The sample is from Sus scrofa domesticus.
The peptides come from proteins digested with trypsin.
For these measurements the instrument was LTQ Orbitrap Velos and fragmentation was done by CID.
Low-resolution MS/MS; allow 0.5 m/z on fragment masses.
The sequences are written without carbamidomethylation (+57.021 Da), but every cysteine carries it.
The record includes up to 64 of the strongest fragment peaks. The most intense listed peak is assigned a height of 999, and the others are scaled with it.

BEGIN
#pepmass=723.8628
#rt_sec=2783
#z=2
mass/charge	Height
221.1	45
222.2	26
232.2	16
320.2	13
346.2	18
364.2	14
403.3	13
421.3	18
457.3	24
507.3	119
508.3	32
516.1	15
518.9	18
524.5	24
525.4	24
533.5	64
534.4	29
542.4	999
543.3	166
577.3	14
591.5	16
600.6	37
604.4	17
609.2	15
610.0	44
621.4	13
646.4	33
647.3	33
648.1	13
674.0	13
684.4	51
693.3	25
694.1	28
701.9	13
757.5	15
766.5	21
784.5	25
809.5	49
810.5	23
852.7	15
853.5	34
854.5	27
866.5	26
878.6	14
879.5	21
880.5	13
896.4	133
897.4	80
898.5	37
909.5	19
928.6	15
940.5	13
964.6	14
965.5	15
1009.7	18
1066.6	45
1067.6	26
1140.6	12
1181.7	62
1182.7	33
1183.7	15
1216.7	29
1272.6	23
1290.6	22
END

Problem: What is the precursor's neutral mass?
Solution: Neutral mass = 2 × (m/z − 1.00728) = 1445.711 Da.

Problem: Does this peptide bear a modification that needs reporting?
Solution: No modification to report.

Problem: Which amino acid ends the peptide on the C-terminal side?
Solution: R (arginine).

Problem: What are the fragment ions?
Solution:
mz,ion
221.1,a2
457.3,y7^2
507.3,y4
508.3,y4 13C
542.4,y9^2
646.4,y5-NH3
766.5,b7-H2O
784.5,b7
809.5,y6-NH3
810.5,y6-NH3 13C
896.4,y7-NH3
897.4,y7-NH3 13C
1066.6,y9-NH3
1067.6,y9-NH3 13C
1181.7,y10-NH3
1182.7,y10-NH3 13C
1272.6,b11

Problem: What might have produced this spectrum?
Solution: {"TFDGLSYRFQGR": "98%"}